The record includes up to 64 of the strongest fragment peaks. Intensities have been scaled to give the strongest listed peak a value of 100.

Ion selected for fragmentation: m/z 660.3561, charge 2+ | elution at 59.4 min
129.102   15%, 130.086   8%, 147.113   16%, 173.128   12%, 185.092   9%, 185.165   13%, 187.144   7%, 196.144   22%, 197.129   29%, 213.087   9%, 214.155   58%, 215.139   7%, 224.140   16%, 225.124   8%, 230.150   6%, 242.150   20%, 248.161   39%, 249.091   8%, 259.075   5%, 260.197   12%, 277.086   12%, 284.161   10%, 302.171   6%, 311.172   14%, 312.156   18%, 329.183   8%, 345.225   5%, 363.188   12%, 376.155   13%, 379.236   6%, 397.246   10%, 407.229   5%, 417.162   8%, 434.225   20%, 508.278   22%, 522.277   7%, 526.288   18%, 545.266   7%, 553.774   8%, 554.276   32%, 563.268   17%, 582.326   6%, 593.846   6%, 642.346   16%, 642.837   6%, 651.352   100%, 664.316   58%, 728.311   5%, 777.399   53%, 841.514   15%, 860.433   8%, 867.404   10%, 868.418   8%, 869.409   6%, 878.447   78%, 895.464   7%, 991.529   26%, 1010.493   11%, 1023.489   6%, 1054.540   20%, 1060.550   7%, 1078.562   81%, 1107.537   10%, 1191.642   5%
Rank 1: QLSLTLTEADTK
ID confidence: 99%
Calculated mass: 1318.6980 Da
Error: -0.3 ppm
Share of listed intensity explained: 71%
Backbone bonds with an ion: 11 of 11
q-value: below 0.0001
Precursor neutral mass: 1318.698 Da
Residues whose order the peaks leave open: none
Fragment ions: 129.102 -> y1-H2O | 130.086 -> y1-NH3 | 147.113 -> y1 | 187.144 -> internal LT-CO | 197.129 -> internal LT-H2O | 214.155 -> a2 | 215.139 -> internal LT | 224.140 -> b2-H2O | 225.124 -> b2-NH3 | 230.150 -> y2-H2O | 242.150 -> b2 | 248.161 -> y2 | 284.161 -> internal SLT-H2O | 302.171 -> internal SLT | 311.172 -> b3-H2O | 312.156 -> b3-NH3 | 329.183 -> b3 | 363.188 -> y3 | 417.162 -> internal TEAD | 434.225 -> y4 | 526.288 -> b5-NH3 | 563.268 -> y5 | 651.352 -> precursor-H2O++ | 664.316 -> y6 | 777.399 -> y7 | 860.433 -> y8-H2O | 878.447 -> y8 | 991.529 -> y9 | 1054.540 -> b10-H2O | 1060.550 -> y10-H2O | 1078.562 -> y10 | 1191.642 -> y11

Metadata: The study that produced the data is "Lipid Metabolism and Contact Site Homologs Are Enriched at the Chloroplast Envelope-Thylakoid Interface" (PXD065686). The sample is from Lathyrus oleraceus. Sample details: material: chloroplast membrane fraction; extract: sucrose gradient membrane fraction, in-gel tryptic digest. For digestion, trypsin was used. MS instrument: Orbitrap Eclipse.